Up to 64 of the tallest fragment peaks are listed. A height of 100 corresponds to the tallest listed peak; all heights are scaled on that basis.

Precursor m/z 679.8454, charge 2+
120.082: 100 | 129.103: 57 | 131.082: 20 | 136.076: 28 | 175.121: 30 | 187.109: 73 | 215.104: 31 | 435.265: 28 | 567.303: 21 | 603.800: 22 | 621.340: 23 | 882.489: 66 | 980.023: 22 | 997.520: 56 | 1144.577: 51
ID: DVFDGLNYFLR (confidence 99%)
Intensity explained: 74%
Bonds covered: 5 of 10
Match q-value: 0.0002
Source protein: Cobalamin (Vitamin B12)-binding domain protein (DEACI_0707, A0A8S0W1W9)
Fragment assignments: 120.082 -> immonium F; 136.076 -> immonium Y; 175.121 -> y1; 187.109 -> a2; 215.104 -> b2; 435.265 -> y3; 882.489 -> y7; 997.520 -> y8; 1144.577 -> y9

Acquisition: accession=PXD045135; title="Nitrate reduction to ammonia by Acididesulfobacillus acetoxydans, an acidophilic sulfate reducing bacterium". Biological source: Acididesulfobacillus acetoxydans. Proteolytic enzyme: trypsin. MS2 spectra: HCD, acquired on Orbitrap Exploris 480.